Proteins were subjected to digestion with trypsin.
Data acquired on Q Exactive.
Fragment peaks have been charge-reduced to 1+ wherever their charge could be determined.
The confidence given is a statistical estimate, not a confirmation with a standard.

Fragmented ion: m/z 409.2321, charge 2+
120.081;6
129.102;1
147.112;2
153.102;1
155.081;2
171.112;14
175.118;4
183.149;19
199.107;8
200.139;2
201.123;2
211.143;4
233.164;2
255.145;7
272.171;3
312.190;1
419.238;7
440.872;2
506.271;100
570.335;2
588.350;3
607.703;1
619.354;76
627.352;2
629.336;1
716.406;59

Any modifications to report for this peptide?
Modifications to report: none.

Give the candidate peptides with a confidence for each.
TPISFPR (98%)

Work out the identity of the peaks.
{"175.118": "y1+", "272.171": "y2+", "419.238": "y3+", "506.271": "y4+", "619.354": "y5+", "716.406": "y6+", "199.107": "b2+", "312.190": "b3+", "255.145": "y2-NH3+", "171.112": "a2+", "183.149": "internal PI-CO", "201.123": "internal IS", "211.143": "internal PI", "120.081": "Imm-F"}

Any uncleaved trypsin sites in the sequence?
Count: 0.

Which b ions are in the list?
b2 and b3.